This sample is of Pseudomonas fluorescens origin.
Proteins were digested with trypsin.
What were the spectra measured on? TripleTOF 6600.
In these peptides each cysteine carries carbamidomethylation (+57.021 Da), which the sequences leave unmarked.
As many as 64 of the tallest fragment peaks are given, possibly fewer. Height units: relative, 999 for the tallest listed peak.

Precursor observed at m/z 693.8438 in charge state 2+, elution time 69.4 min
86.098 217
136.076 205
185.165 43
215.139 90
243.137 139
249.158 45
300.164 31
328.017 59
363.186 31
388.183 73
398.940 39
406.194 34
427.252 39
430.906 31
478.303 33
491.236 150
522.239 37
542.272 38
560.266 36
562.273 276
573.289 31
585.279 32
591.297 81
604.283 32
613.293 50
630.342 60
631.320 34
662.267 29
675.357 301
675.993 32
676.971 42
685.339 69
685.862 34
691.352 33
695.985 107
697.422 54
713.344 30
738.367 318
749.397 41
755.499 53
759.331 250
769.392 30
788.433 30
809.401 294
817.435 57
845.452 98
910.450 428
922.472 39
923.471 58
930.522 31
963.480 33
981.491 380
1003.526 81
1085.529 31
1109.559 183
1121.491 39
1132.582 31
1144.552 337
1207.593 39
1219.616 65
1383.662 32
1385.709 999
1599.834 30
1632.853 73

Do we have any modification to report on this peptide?
No modifications to list.

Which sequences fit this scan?
ELYATAFEVDTK (0.99)

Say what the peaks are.
86.10 L/I immonium | 136.08 Y immonium | 215.14 a2 | 243.14 b2 | 363.19 y3 | 388.18 b3-H2O | 406.19 b3 | 560.27 b5-H2O | 573.29 y5-H2O | 591.30 y5 | 738.37 y6 | 809.40 y7 | 910.45 y8 | 963.48 y9-H2O | 981.49 y9 | 1144.55 y10